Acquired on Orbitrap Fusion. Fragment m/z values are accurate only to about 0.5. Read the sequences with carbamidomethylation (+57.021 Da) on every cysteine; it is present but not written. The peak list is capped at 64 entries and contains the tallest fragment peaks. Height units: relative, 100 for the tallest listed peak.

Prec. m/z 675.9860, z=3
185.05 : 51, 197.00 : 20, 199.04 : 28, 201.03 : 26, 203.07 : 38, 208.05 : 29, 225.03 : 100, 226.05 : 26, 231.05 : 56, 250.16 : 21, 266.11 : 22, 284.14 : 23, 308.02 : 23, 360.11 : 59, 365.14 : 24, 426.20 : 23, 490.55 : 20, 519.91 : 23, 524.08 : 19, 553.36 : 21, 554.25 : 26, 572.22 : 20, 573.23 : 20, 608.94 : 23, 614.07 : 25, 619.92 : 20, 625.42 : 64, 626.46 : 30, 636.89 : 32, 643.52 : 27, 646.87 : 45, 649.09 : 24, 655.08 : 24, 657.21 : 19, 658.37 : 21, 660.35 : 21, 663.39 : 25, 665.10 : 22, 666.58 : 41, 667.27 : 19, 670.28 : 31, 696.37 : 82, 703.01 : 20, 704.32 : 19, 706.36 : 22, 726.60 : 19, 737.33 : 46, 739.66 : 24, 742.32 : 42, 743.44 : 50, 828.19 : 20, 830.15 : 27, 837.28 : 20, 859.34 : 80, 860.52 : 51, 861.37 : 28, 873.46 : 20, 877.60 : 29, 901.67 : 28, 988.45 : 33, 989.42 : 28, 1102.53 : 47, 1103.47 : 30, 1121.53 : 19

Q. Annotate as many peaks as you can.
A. y1 +R(+10) 185.05 | y3 +LQ 426.20 | y4 +Q 554.25 | y5 +A 625.42 | y6 +A 696.37 | y7 +Y 859.34 | y8 +E 988.45 | y9 +N 1102.53 | y10(2+) +K(+8) 619.92 | y11(2+) +S 663.39 | y14(2+) +AEE 828.19 | y15(2+) +M(ox) 901.67 | b2 +SH 225.03 | b9(2+) 519.91 | a2 197.00 | b5 or b15(3+) 572.22 | precursor-18(3+) 670.28 | y5 iso1 626.46 | y7 iso1 860.52 | y9 iso1 1103.47

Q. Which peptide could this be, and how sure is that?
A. SHM(ox)AEESK(+8)NEYAAQLQR(+10)
P(correct): 0.99

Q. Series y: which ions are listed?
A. y1, y3, y4, y5, y6, y7, y8, y9, y10, y11, y14 and y15.

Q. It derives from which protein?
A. Cdc42-interacting protein 4 (TRIP10, Q15642), residues 180 to 196.

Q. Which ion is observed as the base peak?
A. The peak at m/z 225.03 is b2: the first 2 residues (SH), charge 1+.